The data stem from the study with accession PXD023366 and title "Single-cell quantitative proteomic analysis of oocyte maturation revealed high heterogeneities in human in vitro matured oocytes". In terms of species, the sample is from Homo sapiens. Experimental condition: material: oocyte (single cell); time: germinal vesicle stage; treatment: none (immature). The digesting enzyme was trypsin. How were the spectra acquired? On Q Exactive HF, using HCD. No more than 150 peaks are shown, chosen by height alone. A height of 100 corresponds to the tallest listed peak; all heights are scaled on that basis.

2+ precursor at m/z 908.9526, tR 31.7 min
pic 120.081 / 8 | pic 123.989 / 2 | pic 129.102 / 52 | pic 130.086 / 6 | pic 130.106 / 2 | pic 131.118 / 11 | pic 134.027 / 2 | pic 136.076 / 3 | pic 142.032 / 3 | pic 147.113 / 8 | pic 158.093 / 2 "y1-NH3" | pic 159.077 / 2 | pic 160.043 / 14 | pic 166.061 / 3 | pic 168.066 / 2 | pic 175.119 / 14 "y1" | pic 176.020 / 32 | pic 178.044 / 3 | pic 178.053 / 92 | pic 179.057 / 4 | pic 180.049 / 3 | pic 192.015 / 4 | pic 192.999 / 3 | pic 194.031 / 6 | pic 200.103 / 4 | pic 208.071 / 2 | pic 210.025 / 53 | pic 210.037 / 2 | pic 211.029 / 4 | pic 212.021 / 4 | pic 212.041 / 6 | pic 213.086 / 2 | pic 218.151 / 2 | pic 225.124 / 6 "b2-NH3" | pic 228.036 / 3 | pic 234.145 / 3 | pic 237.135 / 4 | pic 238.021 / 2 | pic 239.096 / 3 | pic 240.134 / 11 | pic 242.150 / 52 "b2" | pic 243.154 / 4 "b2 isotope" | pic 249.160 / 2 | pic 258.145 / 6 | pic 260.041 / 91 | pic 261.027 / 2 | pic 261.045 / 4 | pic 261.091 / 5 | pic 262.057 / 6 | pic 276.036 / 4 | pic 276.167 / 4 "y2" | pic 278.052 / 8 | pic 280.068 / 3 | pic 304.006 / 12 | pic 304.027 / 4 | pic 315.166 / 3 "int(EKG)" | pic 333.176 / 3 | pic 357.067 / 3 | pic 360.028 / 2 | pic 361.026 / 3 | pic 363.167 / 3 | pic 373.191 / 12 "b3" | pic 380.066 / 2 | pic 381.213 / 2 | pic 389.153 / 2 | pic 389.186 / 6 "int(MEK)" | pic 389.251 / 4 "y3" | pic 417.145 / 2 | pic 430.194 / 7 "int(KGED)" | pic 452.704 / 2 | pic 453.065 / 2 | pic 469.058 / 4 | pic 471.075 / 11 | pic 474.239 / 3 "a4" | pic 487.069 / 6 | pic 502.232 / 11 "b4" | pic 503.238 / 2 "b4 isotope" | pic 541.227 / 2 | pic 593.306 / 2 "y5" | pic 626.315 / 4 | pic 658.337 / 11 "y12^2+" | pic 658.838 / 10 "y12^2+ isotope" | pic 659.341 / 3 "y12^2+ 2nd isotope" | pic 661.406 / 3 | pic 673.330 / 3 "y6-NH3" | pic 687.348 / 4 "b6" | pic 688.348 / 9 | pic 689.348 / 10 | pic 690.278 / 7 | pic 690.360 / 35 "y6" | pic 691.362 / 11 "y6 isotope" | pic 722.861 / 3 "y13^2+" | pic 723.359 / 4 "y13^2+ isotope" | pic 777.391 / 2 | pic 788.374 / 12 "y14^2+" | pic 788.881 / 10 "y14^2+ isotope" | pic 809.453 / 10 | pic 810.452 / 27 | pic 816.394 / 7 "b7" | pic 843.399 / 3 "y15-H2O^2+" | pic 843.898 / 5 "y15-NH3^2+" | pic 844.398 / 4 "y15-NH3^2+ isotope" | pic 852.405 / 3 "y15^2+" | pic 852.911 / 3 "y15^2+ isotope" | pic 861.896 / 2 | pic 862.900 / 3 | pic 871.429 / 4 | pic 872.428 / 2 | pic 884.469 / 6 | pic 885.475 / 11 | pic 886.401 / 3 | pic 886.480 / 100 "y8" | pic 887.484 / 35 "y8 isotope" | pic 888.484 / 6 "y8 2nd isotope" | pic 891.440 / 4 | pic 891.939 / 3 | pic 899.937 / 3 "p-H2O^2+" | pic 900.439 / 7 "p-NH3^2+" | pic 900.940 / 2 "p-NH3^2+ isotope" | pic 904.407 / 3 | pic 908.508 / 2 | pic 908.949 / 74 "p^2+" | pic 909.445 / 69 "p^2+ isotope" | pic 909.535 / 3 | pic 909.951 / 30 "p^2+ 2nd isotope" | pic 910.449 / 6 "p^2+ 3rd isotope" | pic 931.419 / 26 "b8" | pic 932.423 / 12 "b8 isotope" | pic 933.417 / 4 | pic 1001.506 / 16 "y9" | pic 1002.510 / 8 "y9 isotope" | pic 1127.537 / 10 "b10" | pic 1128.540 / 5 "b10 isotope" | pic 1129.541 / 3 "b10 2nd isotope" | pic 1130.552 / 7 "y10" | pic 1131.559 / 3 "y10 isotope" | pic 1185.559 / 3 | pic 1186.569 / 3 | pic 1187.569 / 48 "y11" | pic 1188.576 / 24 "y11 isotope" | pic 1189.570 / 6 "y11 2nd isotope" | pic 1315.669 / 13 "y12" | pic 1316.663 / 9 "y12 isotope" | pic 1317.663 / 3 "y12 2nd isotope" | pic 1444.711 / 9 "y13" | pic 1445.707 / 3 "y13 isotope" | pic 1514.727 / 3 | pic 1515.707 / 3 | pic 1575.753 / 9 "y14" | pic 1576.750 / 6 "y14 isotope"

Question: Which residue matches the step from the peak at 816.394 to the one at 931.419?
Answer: Measured gap 115.025 versus residue mass 115.027: a match to aspartate (D).

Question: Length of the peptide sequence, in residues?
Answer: Residues: 16.

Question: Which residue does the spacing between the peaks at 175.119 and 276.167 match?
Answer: A gap of 101.048 fits threonine (T), residue mass 101.048.

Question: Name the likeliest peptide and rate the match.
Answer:
#1 LQMEKGEDPVPTCLTR (confidence 99%)

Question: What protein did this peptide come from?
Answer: NACHT, LRR and PYD domains-containing protein 2 (NLRP2, Q9NX02), residues 410 to 425; it is shared, with other genes numbering 1.

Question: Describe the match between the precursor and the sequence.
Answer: Calculation gives m/z 908.9502, hence an error of +2.6 ppm.

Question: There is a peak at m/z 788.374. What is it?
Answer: The peak at m/z 788.374 is assigned to y14^2+, which represents the last 14 residues (MEKGEDPVPTCLTR), charge 2+.